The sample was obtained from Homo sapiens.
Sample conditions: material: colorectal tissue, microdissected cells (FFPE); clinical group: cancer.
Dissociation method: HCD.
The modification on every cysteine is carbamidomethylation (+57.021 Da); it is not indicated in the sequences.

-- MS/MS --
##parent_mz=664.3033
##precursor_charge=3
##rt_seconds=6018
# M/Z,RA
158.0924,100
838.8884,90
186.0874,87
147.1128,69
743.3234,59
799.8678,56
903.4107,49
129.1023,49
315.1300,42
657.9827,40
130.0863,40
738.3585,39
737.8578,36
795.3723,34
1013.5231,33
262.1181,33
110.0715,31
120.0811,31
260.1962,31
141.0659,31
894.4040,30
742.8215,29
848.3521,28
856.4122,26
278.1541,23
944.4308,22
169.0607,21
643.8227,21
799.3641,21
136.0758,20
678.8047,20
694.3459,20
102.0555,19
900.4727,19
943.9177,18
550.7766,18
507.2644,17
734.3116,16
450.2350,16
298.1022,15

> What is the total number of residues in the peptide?
The peptide is 18 residues long.

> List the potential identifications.
NAESDSTSWSCHAQAVLK [near certain]

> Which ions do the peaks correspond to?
{"147.1128": "y1+", "260.1962": "y2+", "1013.5231": "y9+", "507.2644": "y9++", "643.8227": "y11++", "694.3459": "y12++", "737.8578": "y13++", "795.3723": "y14++", "838.8884": "y15++", "903.4107": "y16++", "186.0874": "b2+", "315.1300": "b3+", "129.1023": "y1-H2O+", "130.0863": "y1-NH3+", "894.4040": "y16-H2O++", "169.0607": "b2-NH3+", "298.1022": "b3-NH3+", "158.0924": "a2+", "102.0555": "Imm-E", "110.0715": "Imm-H", "738.3585": "y13++ iso1"}

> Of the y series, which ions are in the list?
y1, y2, y9, y11, y12, y13, y14, y15 and y16.

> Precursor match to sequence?
Calculation gives m/z 664.3023, hence an error of +1.5 ppm.

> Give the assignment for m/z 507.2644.
The ion at m/z 507.2644 is y9++, corresponding to the last 9 residues (SCHAQAVLK), charge 2+.

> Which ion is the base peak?
The peak at m/z 158.0924 belongs to a2+, i.e. the first 2 residues (NA), charge 1+, minus CO.